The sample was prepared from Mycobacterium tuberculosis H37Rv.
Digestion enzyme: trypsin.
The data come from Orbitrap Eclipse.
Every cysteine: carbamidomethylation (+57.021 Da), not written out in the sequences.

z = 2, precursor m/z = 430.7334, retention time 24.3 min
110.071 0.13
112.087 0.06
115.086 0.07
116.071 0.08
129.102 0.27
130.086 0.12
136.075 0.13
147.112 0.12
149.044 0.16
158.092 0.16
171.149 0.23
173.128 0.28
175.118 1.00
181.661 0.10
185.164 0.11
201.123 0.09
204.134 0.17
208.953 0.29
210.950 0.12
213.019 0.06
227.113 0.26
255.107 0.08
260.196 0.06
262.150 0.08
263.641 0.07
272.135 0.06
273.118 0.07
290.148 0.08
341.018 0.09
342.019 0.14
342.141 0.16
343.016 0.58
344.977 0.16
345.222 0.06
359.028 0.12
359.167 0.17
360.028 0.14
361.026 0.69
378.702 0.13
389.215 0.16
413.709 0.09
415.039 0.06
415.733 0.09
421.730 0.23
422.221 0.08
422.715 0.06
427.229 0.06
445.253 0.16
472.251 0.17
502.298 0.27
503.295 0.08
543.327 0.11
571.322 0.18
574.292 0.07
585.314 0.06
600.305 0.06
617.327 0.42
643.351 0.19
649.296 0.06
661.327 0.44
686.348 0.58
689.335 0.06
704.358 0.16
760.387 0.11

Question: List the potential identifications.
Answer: SRDLVDR
Est. probability: 99%
Lower-ranked matches: none found

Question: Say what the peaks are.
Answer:
175.118 y1
686.348 b6
617.327 y5
502.298 y4
227.113 b2-NH3
421.730 p-H2O++
571.322 b5
359.167 b3
472.251 b4
158.092 y1-NH3
342.141 b3-NH3
389.215 y3
378.702 y6-NH3++
543.327 a5
290.148 y2
422.221 p-NH3++
273.118 y2-NH3
272.135 y2-H2O
112.087 immonium R-NH3
600.305 y5-NH3

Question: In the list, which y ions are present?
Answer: y1, y2, y3, y4 and y5.

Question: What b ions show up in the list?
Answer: b3, b4, b5 and b6.

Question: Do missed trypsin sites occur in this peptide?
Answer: Number missed: 1, directly after R2.